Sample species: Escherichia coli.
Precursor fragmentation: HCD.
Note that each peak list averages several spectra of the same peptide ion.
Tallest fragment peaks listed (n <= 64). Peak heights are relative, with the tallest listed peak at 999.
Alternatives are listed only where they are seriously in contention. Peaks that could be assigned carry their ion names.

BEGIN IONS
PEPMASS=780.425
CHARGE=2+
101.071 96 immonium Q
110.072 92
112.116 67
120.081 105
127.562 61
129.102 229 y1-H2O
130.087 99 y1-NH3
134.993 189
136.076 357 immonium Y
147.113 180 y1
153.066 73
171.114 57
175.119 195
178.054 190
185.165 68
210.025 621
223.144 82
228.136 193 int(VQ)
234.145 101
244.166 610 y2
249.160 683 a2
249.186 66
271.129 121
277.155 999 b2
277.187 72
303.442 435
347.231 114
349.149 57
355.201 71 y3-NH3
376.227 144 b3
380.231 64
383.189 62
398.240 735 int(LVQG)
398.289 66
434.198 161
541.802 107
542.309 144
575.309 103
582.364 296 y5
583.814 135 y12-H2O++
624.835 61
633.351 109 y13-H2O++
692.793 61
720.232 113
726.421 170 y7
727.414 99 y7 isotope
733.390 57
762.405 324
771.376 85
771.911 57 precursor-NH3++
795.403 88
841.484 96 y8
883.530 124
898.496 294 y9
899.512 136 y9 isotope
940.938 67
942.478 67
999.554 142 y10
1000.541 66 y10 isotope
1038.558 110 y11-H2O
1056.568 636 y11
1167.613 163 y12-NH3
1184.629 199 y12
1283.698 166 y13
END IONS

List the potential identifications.
  YLVQGTGT[Methyl]GSPLQPK	99%

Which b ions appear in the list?
b2 and b3.